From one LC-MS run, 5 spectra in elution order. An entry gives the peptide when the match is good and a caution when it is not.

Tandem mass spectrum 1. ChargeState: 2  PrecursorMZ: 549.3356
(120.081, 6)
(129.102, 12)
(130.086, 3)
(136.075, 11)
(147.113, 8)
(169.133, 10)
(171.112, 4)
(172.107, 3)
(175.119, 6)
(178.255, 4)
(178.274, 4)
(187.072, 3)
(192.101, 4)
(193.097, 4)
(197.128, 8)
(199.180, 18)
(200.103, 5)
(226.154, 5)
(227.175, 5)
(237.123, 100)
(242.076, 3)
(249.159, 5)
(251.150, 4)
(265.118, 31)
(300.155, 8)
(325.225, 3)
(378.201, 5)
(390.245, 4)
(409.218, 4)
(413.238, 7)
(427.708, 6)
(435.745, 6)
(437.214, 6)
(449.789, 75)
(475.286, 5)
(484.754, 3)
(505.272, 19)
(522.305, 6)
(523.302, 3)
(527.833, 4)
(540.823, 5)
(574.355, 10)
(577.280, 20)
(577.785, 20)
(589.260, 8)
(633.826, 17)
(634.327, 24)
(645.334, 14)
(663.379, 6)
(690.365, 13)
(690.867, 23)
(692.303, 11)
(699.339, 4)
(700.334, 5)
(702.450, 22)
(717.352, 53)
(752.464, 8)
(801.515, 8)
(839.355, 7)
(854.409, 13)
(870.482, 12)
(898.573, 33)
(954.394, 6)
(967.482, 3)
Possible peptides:
- [Carbamyl]-GVPVKVTNIK (prob. 80%)
Fragment assignments:
(120.081, 6) "unassigned"
(129.102, 12) "y1-H2O"
(130.086, 3) "y1-NH3"
(136.075, 11) "unassigned"
(147.113, 8) "y1"
(169.133, 10) "unassigned"
(171.112, 4) "unassigned"
(172.107, 3) "a2"
(175.119, 6) "unassigned"
(178.255, 4) "unassigned"
(178.274, 4) "unassigned"
(187.072, 3) "unassigned"
(192.101, 4) "unassigned"
(193.097, 4) "unassigned"
(197.128, 8) "unassigned"
(199.180, 18) "unassigned"
(200.103, 5) "b2"
(226.154, 5) "unassigned"
(227.175, 5) "unassigned"
(237.123, 100) "unassigned"
(242.076, 3) "unassigned"
(249.159, 5) "unassigned"
(251.150, 4) "unassigned"
(265.118, 31) "unassigned"
(300.155, 8) "unassigned"
(325.225, 3) "internal PVK"
(378.201, 5) "unassigned"
(390.245, 4) "unassigned"
(409.218, 4) "unassigned"
(413.238, 7) "unassigned"
(427.708, 6) "unassigned"
(435.745, 6) "unassigned"
(437.214, 6) "unassigned"
(449.789, 75) "y8++"
(475.286, 5) "y4"
(484.754, 3) "unassigned"
(505.272, 19) "unassigned"
(522.305, 6) "unassigned"
(523.302, 3) "unassigned"
(527.833, 4) "unassigned"
(540.823, 5) "precursor-NH3++"
(574.355, 10) "y5"
(577.280, 20) "unassigned"
(577.785, 20) "unassigned"
(589.260, 8) "unassigned"
(633.826, 17) "unassigned"
(634.327, 24) "unassigned"
(645.334, 14) "unassigned"
(663.379, 6) "unassigned"
(690.365, 13) "unassigned"
(690.867, 23) "unassigned"
(692.303, 11) "unassigned"
(699.339, 4) "unassigned"
(700.334, 5) "unassigned"
(702.450, 22) "y6"
(717.352, 53) "unassigned"
(752.464, 8) "unassigned"
(801.515, 8) "y7"
(839.355, 7) "unassigned"
(854.409, 13) "unassigned"
(870.482, 12) "unassigned"
(898.573, 33) "y8"
(954.394, 6) "unassigned"
(967.482, 3) "unassigned"

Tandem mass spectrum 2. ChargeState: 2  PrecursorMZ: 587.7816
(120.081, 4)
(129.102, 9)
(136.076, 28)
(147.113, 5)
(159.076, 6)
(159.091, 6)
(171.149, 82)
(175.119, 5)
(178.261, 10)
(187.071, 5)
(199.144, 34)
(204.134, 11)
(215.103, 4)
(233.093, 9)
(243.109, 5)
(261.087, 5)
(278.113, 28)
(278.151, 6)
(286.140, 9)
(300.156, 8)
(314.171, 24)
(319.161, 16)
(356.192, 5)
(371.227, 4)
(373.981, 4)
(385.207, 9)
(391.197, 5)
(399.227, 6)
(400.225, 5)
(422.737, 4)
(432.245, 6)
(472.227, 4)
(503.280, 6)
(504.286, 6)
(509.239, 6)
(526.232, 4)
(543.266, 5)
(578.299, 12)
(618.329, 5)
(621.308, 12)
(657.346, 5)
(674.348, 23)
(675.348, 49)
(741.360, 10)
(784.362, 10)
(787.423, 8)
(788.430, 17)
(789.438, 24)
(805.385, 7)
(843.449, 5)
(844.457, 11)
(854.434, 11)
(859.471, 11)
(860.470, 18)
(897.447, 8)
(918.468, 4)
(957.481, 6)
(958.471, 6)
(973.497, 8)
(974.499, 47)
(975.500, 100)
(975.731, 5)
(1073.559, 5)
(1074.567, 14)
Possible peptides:
- YNLYGK[Carbamyl]DMK (prob. 40%)
Fragment assignments:
(120.081, 4) "unassigned"
(129.102, 9) "y1-H2O"
(136.076, 28) "Y immonium"
(147.113, 5) "y1"
(159.076, 6) "unassigned"
(159.091, 6) "unassigned"
(171.149, 82) "unassigned"
(175.119, 5) "unassigned"
(178.261, 10) "unassigned"
(187.071, 5) "unassigned"
(199.144, 34) "unassigned"
(204.134, 11) "unassigned"
(215.103, 4) "unassigned"
(233.093, 9) "unassigned"
(243.109, 5) "unassigned"
(261.087, 5) "b2-NH3"
(278.113, 28) "b2"
(278.151, 6) "y2"
(286.140, 9) "unassigned"
(300.156, 8) "unassigned"
(314.171, 24) "unassigned"
(319.161, 16) "unassigned"
(356.192, 5) "unassigned"
(371.227, 4) "unassigned"
(373.981, 4) "unassigned"
(385.207, 9) "unassigned"
(391.197, 5) "b3"
(399.227, 6) "unassigned"
(400.225, 5) "unassigned"
(422.737, 4) "unassigned"
(432.245, 6) "unassigned"
(472.227, 4) "unassigned"
(503.280, 6) "unassigned"
(504.286, 6) "unassigned"
(509.239, 6) "unassigned"
(526.232, 4) "unassigned"
(543.266, 5) "unassigned"
(578.299, 12) "unassigned"
(618.329, 5) "unassigned"
(621.308, 12) "y5"
(657.346, 5) "unassigned"
(674.348, 23) "unassigned"
(675.348, 49) "unassigned"
(741.360, 10) "unassigned"
(784.362, 10) "y6"
(787.423, 8) "unassigned"
(788.430, 17) "unassigned"
(789.438, 24) "unassigned"
(805.385, 7) "unassigned"
(843.449, 5) "unassigned"
(844.457, 11) "unassigned"
(854.434, 11) "unassigned"
(859.471, 11) "unassigned"
(860.470, 18) "unassigned"
(897.447, 8) "y7"
(918.468, 4) "unassigned"
(957.481, 6) "unassigned"
(958.471, 6) "unassigned"
(973.497, 8) "unassigned"
(974.499, 47) "unassigned"
(975.500, 100) "unassigned"
(975.731, 5) "unassigned"
(1073.559, 5) "unassigned"
(1074.567, 14) "unassigned"

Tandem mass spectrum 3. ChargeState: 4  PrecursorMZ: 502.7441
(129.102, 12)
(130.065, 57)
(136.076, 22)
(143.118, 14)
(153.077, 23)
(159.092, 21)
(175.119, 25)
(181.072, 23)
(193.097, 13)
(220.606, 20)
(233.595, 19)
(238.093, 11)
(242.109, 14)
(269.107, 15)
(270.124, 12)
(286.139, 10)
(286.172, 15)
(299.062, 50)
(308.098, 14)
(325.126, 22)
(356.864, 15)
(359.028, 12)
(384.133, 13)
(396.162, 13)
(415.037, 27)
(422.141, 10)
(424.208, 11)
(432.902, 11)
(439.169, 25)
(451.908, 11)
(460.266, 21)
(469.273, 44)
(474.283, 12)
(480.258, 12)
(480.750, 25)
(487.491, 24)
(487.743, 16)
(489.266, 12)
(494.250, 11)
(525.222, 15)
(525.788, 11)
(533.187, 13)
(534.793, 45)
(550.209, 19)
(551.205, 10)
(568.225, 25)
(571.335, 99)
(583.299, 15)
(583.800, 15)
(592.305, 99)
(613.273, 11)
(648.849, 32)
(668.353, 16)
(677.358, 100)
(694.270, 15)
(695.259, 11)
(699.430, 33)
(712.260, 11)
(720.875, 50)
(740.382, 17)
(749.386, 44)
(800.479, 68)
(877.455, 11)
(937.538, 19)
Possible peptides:
- [Carbamyl]-HGSWGSGLDMHTKPWIR (prob. 80%)
Fragment assignments:
(129.102, 12) "unassigned"
(130.065, 57) "unassigned"
(136.076, 22) "unassigned"
(143.118, 14) "unassigned"
(153.077, 23) "a1"
(159.092, 21) "W immonium"
(175.119, 25) "y1"
(181.072, 23) "b1"
(193.097, 13) "unassigned"
(220.606, 20) "unassigned"
(233.595, 19) "unassigned"
(238.093, 11) "b2"
(242.109, 14) "unassigned"
(269.107, 15) "internal MH"
(270.124, 12) "unassigned"
(286.139, 10) "internal GLD"
(286.172, 15) "y4++"
(299.062, 50) "unassigned"
(308.098, 14) "unassigned"
(325.126, 22) "b3"
(356.864, 15) "y8+++"
(359.028, 12) "unassigned"
(384.133, 13) "internal DMH"
(396.162, 13) "unassigned"
(415.037, 27) "unassigned"
(422.141, 10) "unassigned"
(424.208, 11) "unassigned"
(432.902, 11) "y10+++"
(439.169, 25) "unassigned"
(451.908, 11) "y11+++"
(460.266, 21) "y7-H2O++"
(469.273, 44) "y7++"
(474.283, 12) "y3"
(480.258, 12) "unassigned"
(480.750, 25) "unassigned"
(487.491, 24) "unassigned"
(487.743, 16) "unassigned"
(489.266, 12) "unassigned"
(494.250, 11) "unassigned"
(525.222, 15) "unassigned"
(525.788, 11) "y8-H2O++"
(533.187, 13) "unassigned"
(534.793, 45) "y8++"
(550.209, 19) "unassigned"
(551.205, 10) "unassigned"
(568.225, 25) "b5"
(571.335, 99) "y4"
(583.299, 15) "y9-H2O++"
(583.800, 15) "y9-H2O++ isotope"
(592.305, 99) "y9++"
(613.273, 11) "unassigned"
(648.849, 32) "y10++"
(668.353, 16) "y11-H2O++"
(677.358, 100) "y11++"
(694.270, 15) "b7-H2O"
(695.259, 11) "unassigned"
(699.430, 33) "y5"
(712.260, 11) "unassigned"
(720.875, 50) "y12++"
(740.382, 17) "y13-H2O++"
(749.386, 44) "y13++"
(800.479, 68) "y6"
(877.455, 11) "unassigned"
(937.538, 19) "y7"

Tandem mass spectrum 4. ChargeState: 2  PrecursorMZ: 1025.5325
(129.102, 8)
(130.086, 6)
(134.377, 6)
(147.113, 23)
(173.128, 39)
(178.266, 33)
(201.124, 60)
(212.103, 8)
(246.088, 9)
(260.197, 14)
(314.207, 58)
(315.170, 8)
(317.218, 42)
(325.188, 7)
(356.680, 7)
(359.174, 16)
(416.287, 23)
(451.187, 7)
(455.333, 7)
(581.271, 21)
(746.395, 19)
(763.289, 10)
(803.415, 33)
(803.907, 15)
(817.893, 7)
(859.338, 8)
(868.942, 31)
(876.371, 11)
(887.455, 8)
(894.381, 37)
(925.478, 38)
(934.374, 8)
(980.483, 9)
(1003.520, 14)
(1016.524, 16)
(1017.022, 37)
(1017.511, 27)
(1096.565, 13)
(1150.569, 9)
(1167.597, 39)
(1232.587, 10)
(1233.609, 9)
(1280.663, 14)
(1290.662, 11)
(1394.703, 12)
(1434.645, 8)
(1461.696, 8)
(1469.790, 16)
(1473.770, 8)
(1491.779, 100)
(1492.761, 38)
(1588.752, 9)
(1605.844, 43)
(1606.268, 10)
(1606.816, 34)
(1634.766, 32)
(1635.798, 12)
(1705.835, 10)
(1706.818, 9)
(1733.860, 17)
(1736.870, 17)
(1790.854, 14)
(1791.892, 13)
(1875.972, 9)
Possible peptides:
- TVLMNPNIASVQTNEVGLK with a sodium ion in place of a proton (+21.982 Da); the site is not settled (prob. 90%)
Fragment assignments:
(129.102, 8) "y1-H2O"
(130.086, 6) "y1-NH3"
(134.377, 6) "unassigned"
(147.113, 23) "y1"
(173.128, 39) "a2"
(178.266, 33) "unassigned"
(201.124, 60) "b2"
(212.103, 8) "internal NP"
(246.088, 9) "unassigned"
(260.197, 14) "y2"
(314.207, 58) "b3"
(315.170, 8) "unassigned"
(317.218, 42) "y3"
(325.188, 7) "internal PNI"
(356.680, 7) "unassigned"
(359.174, 16) "internal LMN"
(416.287, 23) "y4"
(451.187, 7) "unassigned"
(455.333, 7) "unassigned"
(581.271, 21) "unassigned"
(746.395, 19) "y14++"
(763.289, 10) "unassigned"
(803.415, 33) "y15++"
(803.907, 15) "unassigned"
(817.893, 7) "unassigned"
(859.338, 8) "unassigned"
(868.942, 31) "y16++"
(876.371, 11) "unassigned"
(887.455, 8) "unassigned"
(894.381, 37) "unassigned"
(925.478, 38) "y17++"
(934.374, 8) "unassigned"
(980.483, 9) "unassigned"
(1003.520, 14) "unassigned"
(1016.524, 16) "precursor-H2O++"
(1017.022, 37) "precursor-NH3++"
(1017.511, 27) "unassigned"
(1096.565, 13) "y10"
(1150.569, 9) "y11-NH3"
(1167.597, 39) "y11"
(1232.587, 10) "unassigned"
(1233.609, 9) "unassigned"
(1280.663, 14) "y12"
(1290.662, 11) "unassigned"
(1394.703, 12) "y13"
(1434.645, 8) "unassigned"
(1461.696, 8) "unassigned"
(1469.790, 16) "unassigned"
(1473.770, 8) "y14-H2O"
(1491.779, 100) "y14"
(1492.761, 38) "unassigned"
(1588.752, 9) "unassigned"
(1605.844, 43) "y15"
(1606.268, 10) "unassigned"
(1606.816, 34) "unassigned"
(1634.766, 32) "b15"
(1635.798, 12) "unassigned"
(1705.835, 10) "unassigned"
(1706.818, 9) "unassigned"
(1733.860, 17) "b16"
(1736.870, 17) "y16"
(1790.854, 14) "b17"
(1791.892, 13) "unassigned"
(1875.972, 9) "unassigned"

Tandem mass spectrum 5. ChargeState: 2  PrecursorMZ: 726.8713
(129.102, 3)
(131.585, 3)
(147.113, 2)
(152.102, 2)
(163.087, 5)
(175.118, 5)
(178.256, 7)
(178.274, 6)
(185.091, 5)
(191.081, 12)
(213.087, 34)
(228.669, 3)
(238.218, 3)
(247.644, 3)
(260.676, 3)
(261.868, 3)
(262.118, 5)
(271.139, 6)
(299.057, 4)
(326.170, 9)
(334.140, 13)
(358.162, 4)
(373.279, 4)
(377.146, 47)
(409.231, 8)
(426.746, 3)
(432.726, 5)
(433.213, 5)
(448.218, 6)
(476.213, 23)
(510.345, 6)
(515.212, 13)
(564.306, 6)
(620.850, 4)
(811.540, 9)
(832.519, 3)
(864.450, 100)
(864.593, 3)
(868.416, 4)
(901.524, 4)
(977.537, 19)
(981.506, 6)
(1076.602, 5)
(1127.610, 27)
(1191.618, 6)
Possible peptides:
- [Carbamyl]-FADVIPMNLPHR (prob. 90%)
Explained intensity: 54%
Cleavages seen: 7 of 11
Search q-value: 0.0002
Fragment assignments:
(129.102, 3) "unassigned"
(131.585, 3) "unassigned"
(147.113, 2) "unassigned"
(152.102, 2) "unassigned"
(163.087, 5) "a1"
(175.118, 5) "y1"
(178.256, 7) "unassigned"
(178.274, 6) "unassigned"
(185.091, 5) "unassigned"
(191.081, 12) "b1"
(213.087, 34) "unassigned"
(228.669, 3) "unassigned"
(238.218, 3) "unassigned"
(247.644, 3) "unassigned"
(260.676, 3) "unassigned"
(261.868, 3) "unassigned"
(262.118, 5) "b2"
(271.139, 6) "unassigned"
(299.057, 4) "unassigned"
(326.170, 9) "unassigned"
(334.140, 13) "unassigned"
(358.162, 4) "unassigned"
(373.279, 4) "unassigned"
(377.146, 47) "b3"
(409.231, 8) "y3"
(426.746, 3) "unassigned"
(432.726, 5) "y7++"
(433.213, 5) "unassigned"
(448.218, 6) "a4"
(476.213, 23) "b4"
(510.345, 6) "unassigned"
(515.212, 13) "unassigned"
(564.306, 6) "unassigned"
(620.850, 4) "unassigned"
(811.540, 9) "unassigned"
(832.519, 3) "unassigned"
(864.450, 100) "y7"
(864.593, 3) "unassigned"
(868.416, 4) "unassigned"
(901.524, 4) "unassigned"
(977.537, 19) "y8"
(981.506, 6) "unassigned"
(1076.602, 5) "y9"
(1127.610, 27) "unassigned"
(1191.618, 6) "y10"

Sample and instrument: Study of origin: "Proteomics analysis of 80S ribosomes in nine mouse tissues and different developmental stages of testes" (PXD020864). Biological source: Mus musculus. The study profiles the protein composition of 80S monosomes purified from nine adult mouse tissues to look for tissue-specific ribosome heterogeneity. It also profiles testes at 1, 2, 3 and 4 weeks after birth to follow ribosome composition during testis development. Recorded for this sample: material: liver; time: adult; extract: 80S ribosome (monosome) proteins. Proteins were cut into peptides with trypsin. Instrument: Orbitrap Fusion Lumos; fragmentation: HCD.